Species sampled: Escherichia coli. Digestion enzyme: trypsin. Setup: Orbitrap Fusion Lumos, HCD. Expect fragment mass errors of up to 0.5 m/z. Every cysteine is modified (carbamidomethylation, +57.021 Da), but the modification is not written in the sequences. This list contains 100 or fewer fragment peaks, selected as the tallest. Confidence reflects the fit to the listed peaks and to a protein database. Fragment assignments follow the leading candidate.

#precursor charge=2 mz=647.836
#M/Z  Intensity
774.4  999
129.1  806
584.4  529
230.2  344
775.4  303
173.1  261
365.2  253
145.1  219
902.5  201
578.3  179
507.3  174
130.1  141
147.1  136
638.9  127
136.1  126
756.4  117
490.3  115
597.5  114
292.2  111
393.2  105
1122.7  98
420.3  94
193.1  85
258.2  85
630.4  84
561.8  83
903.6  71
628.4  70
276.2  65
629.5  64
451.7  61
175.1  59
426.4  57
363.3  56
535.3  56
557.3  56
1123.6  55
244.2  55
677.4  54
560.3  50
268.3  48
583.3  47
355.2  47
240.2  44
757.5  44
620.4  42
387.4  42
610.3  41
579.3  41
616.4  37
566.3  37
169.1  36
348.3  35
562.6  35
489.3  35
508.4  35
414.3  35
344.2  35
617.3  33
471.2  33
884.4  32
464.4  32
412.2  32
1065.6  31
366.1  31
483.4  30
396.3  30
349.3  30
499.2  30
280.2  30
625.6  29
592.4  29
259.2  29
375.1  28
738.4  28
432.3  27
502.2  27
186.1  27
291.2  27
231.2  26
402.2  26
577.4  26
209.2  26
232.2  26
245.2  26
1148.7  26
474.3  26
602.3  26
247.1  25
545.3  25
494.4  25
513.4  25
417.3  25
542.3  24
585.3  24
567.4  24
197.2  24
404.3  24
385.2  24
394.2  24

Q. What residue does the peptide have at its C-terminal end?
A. K = lysine.

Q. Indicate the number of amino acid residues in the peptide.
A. 13 residues.

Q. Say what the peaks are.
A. 147.1 [y1+ +K], 276.2 [y2+ +E], 363.3 [y3+ +S], 420.3 [y4+ +G], 507.3 [y5+ +S], 578.3 [y6+ +A], 677.4 [y7+ +V], 774.4 [y8+ +P], 902.5 [y9+ +K], 1065.6 [y10+ +Y], 1122.7 [y11+ +G], 561.8 [y11++], 597.5 [y12++ +A], 173.1 [b2+ +TA], 230.2 [b3+ +G], 393.2 [b4+ +Y], 1148.7 [b12+], 129.1 [y1-H2O+], 258.2 [y2-H2O+], 402.2 [y4-H2O+], 489.3 [y5-H2O+], 490.3 [y5-NH3+], 560.3 [y6-H2O+], 756.4 [y8-H2O+], 375.1 [b4-H2O+], 145.1 [a2+], 365.2 [a4+], 638.9 [prec-H2O++], 136.1 [imm Y], 394.2 [b4+ isotope], 508.4 [y5+ isotope], 579.3 [y6+ isotope], 775.4 [y8+ isotope], 903.6 [y9+ isotope], 1123.6 [y11+ isotope]

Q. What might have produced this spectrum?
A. TAGYKPVASGSEK [99%]

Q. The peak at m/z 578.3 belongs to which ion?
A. The ion observed at m/z 578.3 is y6+. It represents the last 6 residues (ASGSEK), charge 1+.